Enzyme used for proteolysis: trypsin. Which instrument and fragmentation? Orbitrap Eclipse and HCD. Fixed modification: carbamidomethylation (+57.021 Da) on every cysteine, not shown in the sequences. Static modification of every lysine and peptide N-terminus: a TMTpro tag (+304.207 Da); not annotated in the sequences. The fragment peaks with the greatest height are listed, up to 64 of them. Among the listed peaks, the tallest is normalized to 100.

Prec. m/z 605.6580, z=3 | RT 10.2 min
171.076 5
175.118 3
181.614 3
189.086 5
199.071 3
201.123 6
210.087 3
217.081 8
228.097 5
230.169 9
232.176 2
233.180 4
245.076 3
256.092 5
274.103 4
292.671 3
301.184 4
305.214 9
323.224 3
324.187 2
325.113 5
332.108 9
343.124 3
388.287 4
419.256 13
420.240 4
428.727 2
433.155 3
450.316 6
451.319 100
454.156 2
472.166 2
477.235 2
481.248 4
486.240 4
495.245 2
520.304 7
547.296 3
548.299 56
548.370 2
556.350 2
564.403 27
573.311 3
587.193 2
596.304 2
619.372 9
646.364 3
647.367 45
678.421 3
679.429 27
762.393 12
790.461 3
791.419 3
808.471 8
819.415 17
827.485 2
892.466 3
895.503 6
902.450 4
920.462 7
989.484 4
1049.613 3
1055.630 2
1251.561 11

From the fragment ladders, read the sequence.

The neutral mass of the precursor (m/z 605.6580, 3+) is 1813.952 Da.

Starting from water plus a proton (19.018), the y series reads from the C-terminus:
y1 451.319: +432.301 = K(+304.21)
y2 564.403: +113.084 = L/I
y3 679.429: +115.026 = D
y4 808.471: +129.042 = E
y5 895.503: +87.032 = S
What remains between the final y ion and the whole peptide (MH+)? 919.46 = a gap that this step does not resolve

b series read N-terminus first; origin at a proton (1.007):
b1 419.256: +418.249 = N with the terminal +304.21
b2 548.299: +129.043 = E
b3 647.367: +99.068 = V
b4 762.393: +115.026 = tentatively D
b5 819.415: +57.022 = G
b6 920.462: +101.047 = T
b(n) 1251.561: +331.099 = a gap that this step does not resolve
The last b ion falls 545.39 short of MH+ minus water, which corresponds to a gap, perhaps K(+304.21) + L/I

Together the steps give NEV<115.026>GTSEDLK, with each open stretch written as its mass. L stands for leucine or isoleucine, which have the same mass.

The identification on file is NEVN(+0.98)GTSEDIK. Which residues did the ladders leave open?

Gap 115.026 -> N(+0.98) (115.027)
Calculated mass 1813.955 Da; observed 1813.952 Da.

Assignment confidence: 0.99
Assigned peaks:
mz,ion
171.076,internal TS-H2O
189.086,internal TS
199.071,internal SE-H2O
217.081,internal SE
245.076,internal ED
256.092,internal N(+0.98)GT-H2O
274.103,internal N(+0.98)GT
305.214,tag ion
332.108,internal SED
419.256,b1
433.155,internal TSED
451.319,y1
520.304,a2
548.299,b2
564.403,y2
619.372,a3
647.367,b3
679.429,y3
762.393,b4
790.461,y4-H2O
791.419,a5
808.471,y4
819.415,b5
892.466,a6
895.503,y5
902.450,b6-H2O
920.462,b6
989.484,b7-H2O
1251.561,b9